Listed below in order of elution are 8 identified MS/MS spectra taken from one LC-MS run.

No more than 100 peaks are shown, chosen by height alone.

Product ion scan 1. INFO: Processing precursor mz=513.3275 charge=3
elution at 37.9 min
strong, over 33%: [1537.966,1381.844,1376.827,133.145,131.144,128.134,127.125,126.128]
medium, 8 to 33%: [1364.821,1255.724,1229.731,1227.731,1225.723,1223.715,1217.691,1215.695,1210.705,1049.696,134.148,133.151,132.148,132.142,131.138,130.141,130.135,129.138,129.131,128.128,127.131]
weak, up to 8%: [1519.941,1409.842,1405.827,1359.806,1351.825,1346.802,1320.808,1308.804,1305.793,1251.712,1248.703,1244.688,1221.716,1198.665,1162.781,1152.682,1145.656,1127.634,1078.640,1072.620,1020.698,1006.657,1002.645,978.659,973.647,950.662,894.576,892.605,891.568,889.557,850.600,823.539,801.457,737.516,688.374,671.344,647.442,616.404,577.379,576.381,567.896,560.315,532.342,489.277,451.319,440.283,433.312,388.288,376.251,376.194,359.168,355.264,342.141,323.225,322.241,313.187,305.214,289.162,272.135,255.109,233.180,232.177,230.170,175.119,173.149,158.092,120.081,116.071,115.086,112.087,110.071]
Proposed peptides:
1. [TMTpro]-K[TMTpro]LQALSNR (prob. 90%)
Theoretical neutral mass: 1536.9597 Da
Protein's organism: Rattus norvegicus
Observed mass: 1536.961 Da
Annotated peaks:
| m/z | ion |
|---|---|
| 1537.97 | prec |
| 126.13 | tag reporter |
| 133.15 | tag reporter |
| 127.13 | tag reporter |
| 128.13 | tag reporter |
| 131.14 | tag reporter |
| 130.14 | tag reporter |
| 134.15 | tag reporter |
| 132.15 | tag reporter |
| 133.15 | tag reporter |
| 130.14 | tag reporter |
| 127.13 | tag reporter |
| 129.13 | tag reporter |
| 131.14 | tag reporter |
| 128.13 | tag reporter |
| 129.14 | tag reporter |
| 132.14 | tag reporter |
| 1049.70 | b4 |
| 175.12 | y1 |
| 801.46 | y7 |
| 978.66 | b3 |
| 1162.78 | b5 |
| 305.21 | intact tag |
| 560.32 | y5 |
| 850.60 | b2 |
| 688.37 | y6 |
| 737.52 | b1 |
| 112.09 | immonium R-NH3 |
| 376.19 | y3 |
| 158.09 | y1-NH3 |
| 272.14 | y2-NH3 |
| 489.28 | y4 |
| 359.17 | y3-NH3 |
| 950.66 | a3 |
| 289.16 | y2 |
| 616.40 | b6-H2O^2 |
| 671.34 | y6-NH3 |

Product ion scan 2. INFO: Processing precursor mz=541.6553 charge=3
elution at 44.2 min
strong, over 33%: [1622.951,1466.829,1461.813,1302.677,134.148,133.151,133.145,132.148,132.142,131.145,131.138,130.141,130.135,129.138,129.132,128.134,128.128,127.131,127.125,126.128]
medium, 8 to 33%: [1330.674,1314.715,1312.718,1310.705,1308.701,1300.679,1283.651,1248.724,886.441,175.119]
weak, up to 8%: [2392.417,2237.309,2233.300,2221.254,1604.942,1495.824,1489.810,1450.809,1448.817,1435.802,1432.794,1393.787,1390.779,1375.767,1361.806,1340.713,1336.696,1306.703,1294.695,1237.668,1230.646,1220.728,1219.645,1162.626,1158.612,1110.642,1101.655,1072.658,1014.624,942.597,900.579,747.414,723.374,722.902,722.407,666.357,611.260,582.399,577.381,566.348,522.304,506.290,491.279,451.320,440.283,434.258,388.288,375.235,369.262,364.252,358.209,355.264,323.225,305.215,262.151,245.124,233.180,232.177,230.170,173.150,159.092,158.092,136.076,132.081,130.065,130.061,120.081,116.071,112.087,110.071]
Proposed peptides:
1. [TMTpro]-K[TMTpro]YGGSFLSR (prob. 90%)
Theoretical neutral mass: 1621.9437 Da
Observed mass: 1621.944 Da
Annotated peaks:
| m/z | ion |
|---|---|
| 129.14 | tag reporter |
| 128.13 | tag reporter |
| 126.13 | tag reporter |
| 130.14 | tag reporter |
| 133.15 | tag reporter |
| 1622.95 | prec |
| 130.14 | tag reporter |
| 127.13 | tag reporter |
| 128.13 | tag reporter |
| 129.13 | tag reporter |
| 131.15 | tag reporter |
| 127.13 | tag reporter |
| 134.15 | tag reporter |
| 131.14 | tag reporter |
| 132.15 | tag reporter |
| 133.15 | tag reporter |
| 132.14 | tag reporter |
| 886.44 | y8 |
| 175.12 | y1 |
| 1248.72 | b6 |
| 1101.66 | b5 |
| 305.22 | intact tag |
| 120.08 | immonium F |
| 1220.73 | a6 |
| 723.37 | y7 |
| 1361.81 | b7 |
| 158.09 | y1-NH3 |
| 136.08 | immonium Y |
| 245.12 | y2-NH3 |
| 369.26 | b1^2 |
| 900.58 | b2 |
| 1014.62 | b4 |
| 112.09 | immonium R-NH3 |
| 666.36 | y6 |
| 262.15 | y2 |
| 375.24 | y3 |
| 358.21 | y3-NH3 |
| 522.30 | y4 |

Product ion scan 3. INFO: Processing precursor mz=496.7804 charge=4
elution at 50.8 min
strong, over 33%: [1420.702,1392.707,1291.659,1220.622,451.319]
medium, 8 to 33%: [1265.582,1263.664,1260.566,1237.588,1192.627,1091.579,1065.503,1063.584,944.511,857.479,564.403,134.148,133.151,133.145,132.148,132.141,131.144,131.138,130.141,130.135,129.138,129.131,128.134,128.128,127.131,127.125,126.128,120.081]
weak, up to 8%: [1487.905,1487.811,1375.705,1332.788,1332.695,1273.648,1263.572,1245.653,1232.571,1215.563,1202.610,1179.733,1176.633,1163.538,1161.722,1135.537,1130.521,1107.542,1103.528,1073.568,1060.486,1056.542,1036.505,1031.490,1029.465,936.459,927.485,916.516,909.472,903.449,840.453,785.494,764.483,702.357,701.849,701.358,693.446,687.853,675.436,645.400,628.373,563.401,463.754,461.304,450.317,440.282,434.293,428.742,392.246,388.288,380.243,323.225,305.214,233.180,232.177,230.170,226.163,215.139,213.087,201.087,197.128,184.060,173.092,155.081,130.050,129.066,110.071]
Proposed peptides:
1. [TMTpro]-SPRPDSFEAEIK[TMTpro] (prob. 99%)
Theoretical neutral mass: 1983.0922 Da
Observed mass: 1983.092 Da
Annotated peaks:
| m/z | ion |
|---|---|
| 1220.62 | b8 |
| 451.32 | y1 |
| 1420.70 | b10 |
| 1291.66 | b9 |
| 1392.71 | a10 |
| 564.40 | y2 |
| 1192.63 | a8 |
| 1091.58 | b7 |
| 1263.66 | a9 |
| 857.48 | b5 |
| 1063.58 | a7 |
| 126.13 | tag reporter |
| 127.13 | tag reporter |
| 127.13 | tag reporter |
| 944.51 | b6 |
| 130.14 | tag reporter |
| 128.13 | tag reporter |
| 131.14 | tag reporter |
| 130.14 | tag reporter |
| 133.15 | tag reporter |
| 131.14 | tag reporter |
| 129.13 | tag reporter |
| 128.13 | tag reporter |
| 129.14 | tag reporter |
| 132.15 | tag reporter |
| 132.14 | tag reporter |
| 134.15 | tag reporter |
| 133.15 | tag reporter |
| 120.08 | immonium F |
| 305.21 | intact tag |
| 693.45 | y3 |
| 628.37 | b3-NH3 |
| 675.44 | y3-H2O |
| 201.09 | internal EA |
| 927.49 | b6-NH3 |
| 645.40 | b3 |
| 1273.65 | b9-H2O |
| 1073.57 | b7-H2O |
| 702.36 | b10-H2O^2 iso1 |
| 173.09 | internal EA-CO |
| 916.52 | a6 |
| 463.75 | b6-H2O^2 |
| 392.25 | b1 |
| 701.85 | b10-H2O^2 |
| 764.48 | y4 |
| 1202.61 | b8-H2O |
| 226.16 | y1^2 |
| 461.30 | a2 |
| 840.45 | b5-NH3 |
| 434.29 | y1-NH3 |
| 213.09 | internal PD |

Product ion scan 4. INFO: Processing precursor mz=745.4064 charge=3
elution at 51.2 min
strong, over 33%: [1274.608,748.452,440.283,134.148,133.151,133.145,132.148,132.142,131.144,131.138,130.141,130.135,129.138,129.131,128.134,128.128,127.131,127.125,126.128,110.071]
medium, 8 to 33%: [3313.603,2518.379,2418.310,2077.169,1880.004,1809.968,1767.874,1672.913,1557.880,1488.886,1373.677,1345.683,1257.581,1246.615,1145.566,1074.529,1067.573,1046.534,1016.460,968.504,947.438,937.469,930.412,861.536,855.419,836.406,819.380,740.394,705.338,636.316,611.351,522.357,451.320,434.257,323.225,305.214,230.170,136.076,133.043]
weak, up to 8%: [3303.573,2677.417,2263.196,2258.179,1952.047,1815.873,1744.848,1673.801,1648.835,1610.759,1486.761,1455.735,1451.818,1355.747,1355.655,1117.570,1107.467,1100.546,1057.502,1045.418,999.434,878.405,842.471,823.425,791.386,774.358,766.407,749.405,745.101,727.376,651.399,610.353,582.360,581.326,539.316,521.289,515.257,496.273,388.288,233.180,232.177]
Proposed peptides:
1. [TMTpro]-FEANGNHAEVIPEAK[TMTpro] (prob. 98%)
Theoretical neutral mass: 2233.1988 Da
Observed mass: 2233.197 Da
Annotated peaks:
| m/z | ion |
|---|---|
| 133.15 | tag reporter |
| 127.13 | tag reporter |
| 134.15 | tag reporter |
| 130.14 | tag reporter |
| 128.13 | tag reporter |
| 129.13 | tag reporter |
| 126.13 | tag reporter |
| 1274.61 | b9 |
| 131.14 | tag reporter |
| 132.14 | tag reporter |
| 131.14 | tag reporter |
| 130.14 | tag reporter |
| 748.45 | y4 |
| 133.15 | tag reporter |
| 127.13 | tag reporter |
| 132.15 | tag reporter |
| 110.07 | immonium H |
| 128.13 | tag reporter |
| 129.14 | tag reporter |
| 1074.53 | b7 |
| 451.32 | y1 |
| 937.47 | b6 |
| 1373.68 | b10 |
| 1145.57 | b8 |
| 1046.53 | a7 |
| 305.21 | intact tag |
| 861.54 | y5 |
| 522.36 | y2 |
| 1246.62 | a9 |
| 1257.58 | b9-NH3 |
| 1345.68 | a10 |
| 823.43 | b5 |
| 1486.76 | b11 |
| 1057.50 | b7-NH3 |
| 651.40 | y3 |
| 1117.57 | a8 |
| 1355.66 | b10-H2O |
| 581.33 | b2 |
| 766.41 | b4 |

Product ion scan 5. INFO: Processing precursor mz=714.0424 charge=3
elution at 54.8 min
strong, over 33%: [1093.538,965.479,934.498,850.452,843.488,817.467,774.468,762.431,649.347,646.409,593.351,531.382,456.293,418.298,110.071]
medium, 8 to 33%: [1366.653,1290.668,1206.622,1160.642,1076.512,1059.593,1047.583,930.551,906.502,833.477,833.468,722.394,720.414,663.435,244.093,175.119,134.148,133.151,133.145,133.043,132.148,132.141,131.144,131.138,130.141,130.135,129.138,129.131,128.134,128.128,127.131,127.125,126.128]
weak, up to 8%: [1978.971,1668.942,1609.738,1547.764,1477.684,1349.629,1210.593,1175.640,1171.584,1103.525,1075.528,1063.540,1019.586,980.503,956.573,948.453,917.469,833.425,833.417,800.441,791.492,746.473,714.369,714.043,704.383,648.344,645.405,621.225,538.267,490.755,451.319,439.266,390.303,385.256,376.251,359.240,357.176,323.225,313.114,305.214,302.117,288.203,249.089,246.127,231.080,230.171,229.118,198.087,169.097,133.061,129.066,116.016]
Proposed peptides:
1. [TMTpro]-LLDQC[Carbamidomethyl]IQDQEHPAIR (prob. 99%)
Theoretical neutral mass: 2139.1067 Da
Protein's organism: Rattus norvegicus
Observed mass: 2139.105 Da
Annotated peaks:
| m/z | ion |
|---|---|
| 456.29 | y4 |
| 646.41 | b3 |
| 774.47 | b4 |
| 1093.54 | y9 |
| 934.50 | b5 |
| 965.48 | y8 |
| 593.35 | y5 |
| 850.45 | y7 |
| 531.38 | b2 |
| 418.30 | b1 |
| 110.07 | immonium H |
| 133.04 | immonium C(cam) |
| 1076.51 | y9-NH3 |
| 175.12 | y1 |
| 1206.62 | y10 |
| 722.39 | y6 |
| 1047.58 | b6 |
| 129.13 | tag reporter |
| 131.14 | tag reporter |
| 133.15 | tag reporter |
| 131.14 | tag reporter |
| 126.13 | tag reporter |
| 130.14 | tag reporter |
| 128.13 | tag reporter |
| 130.14 | tag reporter |
| 906.50 | a5 |
| 132.15 | tag reporter |
| 127.13 | tag reporter |
| 128.13 | tag reporter |
| 127.13 | tag reporter |
| 134.15 | tag reporter |
| 244.09 | internal DQ |
| 129.14 | tag reporter |
| 132.14 | tag reporter |
| 133.15 | tag reporter |
| 1366.65 | y11 |
| 1290.67 | b8 |
| 439.27 | y4-NH3 |
| 1075.53 | y9-H2O |
| 746.47 | a4 |
| 917.47 | b5-NH3 |
| 1547.76 | b10 |
| 359.24 | y3 |
| 1175.64 | b7 |
| 305.21 | intact tag |
| 948.45 | y8-NH3 |
| 1609.74 | y13 |
| 229.12 | internal LD |
| 714.04 | prec^3 |
| 390.30 | a1 |
| 538.27 | y9-H2O^2 |
| 1477.68 | y12-NH3 |
| 288.20 | y2 |
| 357.18 | internal LDQ |
| 833.43 | y7-NH3 |
| 1019.59 | a6 |
| 704.38 | y6-H2O |
| 1349.63 | y11-NH3 |
| 169.10 | internal PA |
Likely co-fragmented peptide: [TMTpro]-AASDIAM[Oxidation]TELPPTHPIR [z=3] - y3 385.26, b4 649.35, y6 720.41, b5 762.43, y7 817.47, b6 833.47, y8 930.55, b7 980.50, y9 1059.59, y10 1160.64, b9 1210.59

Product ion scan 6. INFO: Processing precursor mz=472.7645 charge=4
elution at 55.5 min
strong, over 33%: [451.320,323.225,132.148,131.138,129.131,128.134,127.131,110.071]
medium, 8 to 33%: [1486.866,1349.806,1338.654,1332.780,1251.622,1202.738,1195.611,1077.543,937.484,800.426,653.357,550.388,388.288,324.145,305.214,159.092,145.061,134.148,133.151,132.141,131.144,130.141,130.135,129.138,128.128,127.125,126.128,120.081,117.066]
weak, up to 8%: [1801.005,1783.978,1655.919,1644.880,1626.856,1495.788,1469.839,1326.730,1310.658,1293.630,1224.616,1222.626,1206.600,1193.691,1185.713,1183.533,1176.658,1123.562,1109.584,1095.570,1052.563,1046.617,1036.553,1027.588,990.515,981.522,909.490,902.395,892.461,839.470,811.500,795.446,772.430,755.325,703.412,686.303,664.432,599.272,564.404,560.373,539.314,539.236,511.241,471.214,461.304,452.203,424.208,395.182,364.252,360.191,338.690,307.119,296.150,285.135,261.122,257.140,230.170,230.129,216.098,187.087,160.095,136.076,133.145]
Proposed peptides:
1. [TMTpro]-SGAWHFSFNVK[TMTpro] (prob. 98%)
Theoretical neutral mass: 1887.0288 Da
Observed mass: 1887.029 Da
Annotated peaks:
| m/z | ion |
|---|---|
| 451.32 | y1 |
| 132.15 | tag reporter |
| 110.07 | immonium H |
| 131.14 | tag reporter |
| 128.13 | tag reporter |
| 127.13 | tag reporter |
| 129.13 | tag reporter |
| 159.09 | immonium W |
| 132.14 | tag reporter |
| 127.13 | tag reporter |
| 126.13 | tag reporter |
| 129.14 | tag reporter |
| 131.14 | tag reporter |
| 130.14 | tag reporter |
| 120.08 | immonium F |
| 1338.65 | b9 |
| 130.14 | tag reporter |
| 128.13 | tag reporter |
| 305.21 | intact tag |
| 550.39 | y2 |
| 1077.54 | b7 |
| 134.15 | tag reporter |
| 133.15 | tag reporter |
| 395.18 | internal AWH |
| 1224.62 | b8 |
| 452.20 | internal GAWH |
| 1027.59 | y6-H2O |
| 133.15 | tag reporter |
| 664.43 | y3 |
| 364.25 | a1 |
| 990.52 | b6 |
| 811.50 | y4 |
| 1206.60 | b8-H2O |
| 1310.66 | a9 |
| 160.10 | immonium W iso1 |
| 471.21 | internal WHF |

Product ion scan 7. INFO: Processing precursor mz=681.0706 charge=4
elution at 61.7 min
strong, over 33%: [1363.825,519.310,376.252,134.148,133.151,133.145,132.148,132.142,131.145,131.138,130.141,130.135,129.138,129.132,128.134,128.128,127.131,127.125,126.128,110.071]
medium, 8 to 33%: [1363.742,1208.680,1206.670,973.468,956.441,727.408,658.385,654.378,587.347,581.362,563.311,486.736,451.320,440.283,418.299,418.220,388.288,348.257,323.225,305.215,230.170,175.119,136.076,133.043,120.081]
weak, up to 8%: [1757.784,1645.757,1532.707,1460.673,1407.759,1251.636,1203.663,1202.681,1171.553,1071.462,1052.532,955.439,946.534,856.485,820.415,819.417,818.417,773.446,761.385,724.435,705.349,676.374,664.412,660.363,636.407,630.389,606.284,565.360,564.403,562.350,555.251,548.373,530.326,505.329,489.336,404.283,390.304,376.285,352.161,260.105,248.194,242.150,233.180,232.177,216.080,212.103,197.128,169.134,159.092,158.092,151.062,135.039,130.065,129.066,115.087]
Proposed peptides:
1. [TMTpro]-APGGAC[Carbamidomethyl]MQNAMQLDPDRADGWR (prob. 90%)
Theoretical neutral mass: 2720.2542 Da
Protein's organism: Rattus norvegicus
Observed mass: 2720.253 Da
Annotated peaks:
| m/z | ion |
|---|---|
| 127.13 | tag reporter |
| 128.13 | tag reporter |
| 129.14 | tag reporter |
| 130.14 | tag reporter |
| 131.15 | tag reporter |
| 126.13 | tag reporter |
| 133.15 | tag reporter |
| 130.14 | tag reporter |
| 132.14 | tag reporter |
| 129.13 | tag reporter |
| 128.13 | tag reporter |
| 127.13 | tag reporter |
| 131.14 | tag reporter |
| 132.15 | tag reporter |
| 133.15 | tag reporter |
| 134.15 | tag reporter |
| 376.25 | b1 |
| 587.35 | b4 |
| 658.39 | b5 |
| 305.22 | intact tag |
| 175.12 | y1 |
| 418.22 | y3 |
| 133.04 | immonium C(cam) |
| 348.26 | a1 |
| 486.74 | y8^2 |
| 159.09 | immonium W |
| 530.33 | b3 |
| 630.39 | a5 |
| 555.25 | internal PDRAD |
| 158.09 | y1-NH3 |
| 212.10 | internal PGG |
| 955.44 | y8-NH3 |
| 818.42 | b6 |

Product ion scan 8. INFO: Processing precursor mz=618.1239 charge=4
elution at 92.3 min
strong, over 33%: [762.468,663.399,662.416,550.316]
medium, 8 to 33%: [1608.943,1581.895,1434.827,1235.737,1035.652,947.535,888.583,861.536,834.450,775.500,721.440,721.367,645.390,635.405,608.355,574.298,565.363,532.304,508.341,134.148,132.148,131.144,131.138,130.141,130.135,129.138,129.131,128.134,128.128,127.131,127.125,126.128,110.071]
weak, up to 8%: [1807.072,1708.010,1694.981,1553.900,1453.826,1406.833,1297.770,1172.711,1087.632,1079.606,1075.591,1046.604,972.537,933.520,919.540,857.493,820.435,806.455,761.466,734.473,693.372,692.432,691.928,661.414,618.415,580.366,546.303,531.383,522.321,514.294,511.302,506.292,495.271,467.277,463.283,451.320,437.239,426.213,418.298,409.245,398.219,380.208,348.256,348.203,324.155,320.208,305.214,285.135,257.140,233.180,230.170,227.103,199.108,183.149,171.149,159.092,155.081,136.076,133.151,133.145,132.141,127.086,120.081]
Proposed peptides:
1. [TMTpro]-GTSIVVPEPLHFLLPGGK[TMTpro] (prob. 99%)
Theoretical neutral mass: 2468.4652 Da
Protein's organism: Rattus norvegicus
Observed mass: 2468.466 Da
Annotated peaks:
| m/z | ion |
|---|---|
| 662.42 | y4 |
| 663.40 | b4 |
| 762.47 | b5 |
| 550.32 | b3 |
| 565.36 | y3 |
| 861.54 | b6 |
| 721.37 | internal PEPLHF |
| 775.50 | y5 |
| 110.07 | immonium H |
| 1608.94 | y12 |
| 574.30 | internal PEPLH |
| 1434.83 | b11 |
| 635.41 | a4 |
| 532.30 | b3-H2O |
| 508.34 | y2 |
| 721.44 | internal PLHFLL |
| 608.36 | internal PLHFL |
| 126.13 | tag reporter |
| 1581.90 | b12 |
| 645.39 | b4-H2O |
| 127.13 | tag reporter |
| 1035.65 | y7 |
| 131.14 | tag reporter |
| 888.58 | y6 |
| 128.13 | tag reporter |
| 130.14 | tag reporter |
| 129.14 | tag reporter |
| 132.15 | tag reporter |
| 131.14 | tag reporter |
| 130.14 | tag reporter |
| 127.13 | tag reporter |
| 129.13 | tag reporter |
| 128.13 | tag reporter |
| 134.15 | tag reporter |
| 132.14 | tag reporter |
| 227.10 | internal PE |
| 133.15 | tag reporter |
| 451.32 | y1 |
| 133.15 | tag reporter |
| 1694.98 | b13 |
| 1172.71 | y8 |
| 495.27 | internal PLHF |
| 348.20 | internal PLH |
| 120.08 | immonium F |
| 1087.63 | b8 |
| 398.22 | internal LHF |
| 1297.77 | b10 |
| 691.93 | y10^2 |
| 511.30 | internal LHFL |
| 285.14 | internal HF |
| 734.47 | a5 |
| 437.24 | internal PEPL |
| 1708.01 | y13 |
| 305.21 | intact tag |
| 1406.83 | a11 |
| 199.11 | internal PE-CO |
| 463.28 | b2 |
| 1553.90 | a12 |
| 155.08 | internal PG |
| 324.16 | internal PEP |
| 522.32 | a3 |
| 127.09 | internal PG-CO |
| 257.14 | internal HF-CO |
| 1807.07 | y14 |

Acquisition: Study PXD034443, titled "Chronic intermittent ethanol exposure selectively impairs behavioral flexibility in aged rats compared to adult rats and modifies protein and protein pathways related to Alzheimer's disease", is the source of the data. The sample originates from Rattus norvegicus. Sample conditions: material: hippocampus; time: young adult (8 weeks old at start); tmt mix: ethanol gavage and water gavage rats; fraction: 20. Proteins were subjected to digestion with trypsin. Source instrument: Q Exactive HF.